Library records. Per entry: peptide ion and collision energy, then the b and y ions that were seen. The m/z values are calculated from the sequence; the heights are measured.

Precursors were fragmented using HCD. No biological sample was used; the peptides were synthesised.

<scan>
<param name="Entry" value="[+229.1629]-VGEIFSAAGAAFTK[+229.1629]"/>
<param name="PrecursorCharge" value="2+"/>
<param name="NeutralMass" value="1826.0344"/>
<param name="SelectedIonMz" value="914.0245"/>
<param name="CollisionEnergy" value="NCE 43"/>
<masses>329.239 376.276 386.260 477.323 515.303 624.392 628.387 695.429 766.466 775.455 823.488 862.487 894.525 933.524 965.562 1004.561 1052.594 1061.583 1132.620 1199.662 1203.657 1350.725</masses>
<heights>33 33 23 28 100 18 37 13 4 19 13 20 9 12 4 10 6 11 8 5 4 2</heights>
<annotation>"b1" "y1" "b2" "y2" "b3" "y3" "b4" "y4" "y5" "b5" "y6" "b6" "y7" "b7" "y8" "b8" "y9" "b9" "b10" "y10" "b11" "b12"</annotation>
</scan>

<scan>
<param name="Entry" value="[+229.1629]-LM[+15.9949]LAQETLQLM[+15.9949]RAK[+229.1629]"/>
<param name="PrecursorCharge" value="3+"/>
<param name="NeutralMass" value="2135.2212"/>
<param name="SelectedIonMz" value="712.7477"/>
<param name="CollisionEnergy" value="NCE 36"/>
<masses>343.254 376.276 447.313 490.290 603.374 674.411 802.469 931.512 991.592 1032.560</masses>
<heights>100 67 67 33 33 33 33 17 50 17</heights>
<annotation>"b1" "y1" "y2" "b2" "b3" "b4" "b5" "b6" "y6" "b7"</annotation>
</scan>

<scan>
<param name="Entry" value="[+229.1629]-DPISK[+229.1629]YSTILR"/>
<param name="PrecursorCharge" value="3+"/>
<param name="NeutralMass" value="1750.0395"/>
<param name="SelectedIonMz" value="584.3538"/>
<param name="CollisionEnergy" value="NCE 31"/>
<masses>175.119 288.203 345.197 442.250 500.316 555.334 581.847 589.367 598.864 625.363 655.406 675.887 703.932 732.429 752.430 788.971 1249.719</masses>
<heights>35 2 52 1 7 4 5 1 5 6 2 21 100 29 5 27 2</heights>
<annotation>"y1" "y2" "b1" "b2" "b5 2+" "b3" "b6 2+" "y5" "y8 2+" "b7 2+" "y9 2+" "b8 2+" "y10 2+" "b9 2+" "y6" "b10 2+" "b7"</annotation>
</scan>

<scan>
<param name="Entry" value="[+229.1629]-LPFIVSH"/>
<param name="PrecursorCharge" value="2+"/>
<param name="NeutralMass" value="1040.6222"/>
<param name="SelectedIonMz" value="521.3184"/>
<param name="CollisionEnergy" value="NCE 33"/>
<masses>156.077 243.109 301.668 342.177 343.254 440.307 455.261 587.375 602.330 699.382 799.528 886.560</masses>
<heights>100 78 2 16 54 3 2 52 13 5 45 34</heights>
<annotation>"y1" "y2" "y5 2+" "y3" "b1" "b2" "y4" "b3" "y5" "y6" "b5" "b6"</annotation>
</scan>